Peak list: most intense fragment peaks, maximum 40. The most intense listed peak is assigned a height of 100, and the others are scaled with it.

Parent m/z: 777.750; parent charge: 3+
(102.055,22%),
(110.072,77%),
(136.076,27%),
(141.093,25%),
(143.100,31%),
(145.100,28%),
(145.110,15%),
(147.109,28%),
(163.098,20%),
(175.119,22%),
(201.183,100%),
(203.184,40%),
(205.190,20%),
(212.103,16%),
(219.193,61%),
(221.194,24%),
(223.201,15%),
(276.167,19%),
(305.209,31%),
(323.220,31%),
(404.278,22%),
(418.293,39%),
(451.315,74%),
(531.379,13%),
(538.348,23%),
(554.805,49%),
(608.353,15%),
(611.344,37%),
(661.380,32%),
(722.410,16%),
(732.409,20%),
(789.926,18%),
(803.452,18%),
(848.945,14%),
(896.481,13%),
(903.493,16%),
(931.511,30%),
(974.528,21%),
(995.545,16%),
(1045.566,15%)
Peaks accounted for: 102.055 E immonium | 175.119 y1 | 418.293 b1 | 661.380 b3 | 732.409 b4 | 803.452 b5 | 903.493 y8 | 931.511 b7 | 974.528 y9 | 1045.566 y10
Proposed sequence: (itraq8)-LNEAAAGLNQAATELVQASR
Confidence: fairly high, 90%
Other candidates: none
Modified residues: an iTRAQ 8-plex tag on the N-terminus
Chemical formula: C91[13C]7H167N30[15N]O34
Calculated mass: 2330.2497 Da
Matched intensity: 20%
Organism: Homo sapiens
Precursor neutral mass: 2330.228 Da

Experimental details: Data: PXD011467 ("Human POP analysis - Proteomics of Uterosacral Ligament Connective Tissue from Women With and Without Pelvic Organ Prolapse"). The material is from Homo sapiens. The sample: material: uterosacral ligament connective tissue. Protein digestion was performed with trypsin. Instrument: Q Exactive.